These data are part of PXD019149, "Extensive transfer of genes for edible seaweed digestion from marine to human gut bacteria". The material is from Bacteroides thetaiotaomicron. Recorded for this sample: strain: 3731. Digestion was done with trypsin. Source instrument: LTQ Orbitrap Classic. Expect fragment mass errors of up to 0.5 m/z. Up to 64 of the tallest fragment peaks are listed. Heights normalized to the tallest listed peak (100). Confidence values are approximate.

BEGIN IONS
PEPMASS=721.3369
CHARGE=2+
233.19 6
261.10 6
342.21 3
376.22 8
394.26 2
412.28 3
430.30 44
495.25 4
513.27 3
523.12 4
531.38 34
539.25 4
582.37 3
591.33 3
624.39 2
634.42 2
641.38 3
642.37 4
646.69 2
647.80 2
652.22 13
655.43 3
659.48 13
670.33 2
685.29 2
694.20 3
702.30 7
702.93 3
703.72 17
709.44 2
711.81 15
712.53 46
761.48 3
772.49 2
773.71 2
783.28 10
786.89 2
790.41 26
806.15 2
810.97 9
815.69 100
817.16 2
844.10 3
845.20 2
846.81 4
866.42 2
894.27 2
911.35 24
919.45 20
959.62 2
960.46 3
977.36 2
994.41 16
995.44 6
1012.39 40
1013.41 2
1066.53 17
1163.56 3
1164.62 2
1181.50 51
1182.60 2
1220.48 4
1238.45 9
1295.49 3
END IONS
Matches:
* FIDFEMQTPEGK (99%)
Modified residues: none
Chemical formula: C65H96N14O21S
Calculated mass: 1440.6595 Da
Explained intensity: 66%
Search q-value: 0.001
Residues whose order the peaks leave open: P9-E10
Peak assignments:
- 233.19: a2+
- 261.10: b2+
- 376.22: b3+
- 412.28: y4-H2O+
- 430.30: y4+
- 495.25: a4+
- 513.27: y5-H2O+
- 523.12: b4+
- 531.38: y5+
- 591.33: y10++
- 624.39: a5+
- 641.38: y6-H2O+
- 642.37: y6-NH3+
- 647.80: y11++
- 652.22: b5+
- 659.48: y6+
- 712.53: precursor-H2O++
- 783.28: b6+
- 790.41: y7+
- 911.35: b7+
- 919.45: y8+
- 994.41: b8-H2O+
- 1012.39: b8+
- 1013.41: b8+ iso1
- 1066.53: y9+
- 1163.56: y10-H2O+
- 1181.50: y10+
- 1182.60: y10+ iso1
- 1220.48: b10-H2O+
- 1238.45: b10+
- 1295.49: b11+